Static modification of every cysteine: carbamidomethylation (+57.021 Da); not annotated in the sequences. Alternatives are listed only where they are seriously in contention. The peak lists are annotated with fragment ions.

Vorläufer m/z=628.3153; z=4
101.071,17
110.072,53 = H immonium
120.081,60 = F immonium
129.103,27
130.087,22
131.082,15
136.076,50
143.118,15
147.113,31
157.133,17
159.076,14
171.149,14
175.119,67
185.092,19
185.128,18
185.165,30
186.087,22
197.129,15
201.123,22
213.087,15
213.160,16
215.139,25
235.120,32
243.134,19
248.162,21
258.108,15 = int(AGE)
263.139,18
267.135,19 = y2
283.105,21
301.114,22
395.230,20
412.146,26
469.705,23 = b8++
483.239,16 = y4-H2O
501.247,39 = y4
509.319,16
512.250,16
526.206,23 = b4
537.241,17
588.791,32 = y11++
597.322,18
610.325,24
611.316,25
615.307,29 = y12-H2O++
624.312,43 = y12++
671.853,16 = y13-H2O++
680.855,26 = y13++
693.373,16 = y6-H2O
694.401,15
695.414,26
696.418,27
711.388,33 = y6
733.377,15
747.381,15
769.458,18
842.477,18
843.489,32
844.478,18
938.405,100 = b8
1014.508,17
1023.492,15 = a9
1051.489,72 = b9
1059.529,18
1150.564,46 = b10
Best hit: VCEHPLSDIVIAGEAAHPLPHTF
Reliability: good, 90%
Modified residues: only the fixed ones; Formula: C113H172N30O33S; Matched intensity: 41%; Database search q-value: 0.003; Precursor neutral mass: 2509.232 Da; Order taken from the database: V1-H4, P5-D8, G13-H17, P18-L19, P20-H21, T22-F23

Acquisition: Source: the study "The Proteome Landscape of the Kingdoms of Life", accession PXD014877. Conditions of this sample: organism: Gallus gallus; fraction: high-pH fraction 7. The digesting enzyme was trypsin. MS/MS on Q Exactive, fragmentation by HCD.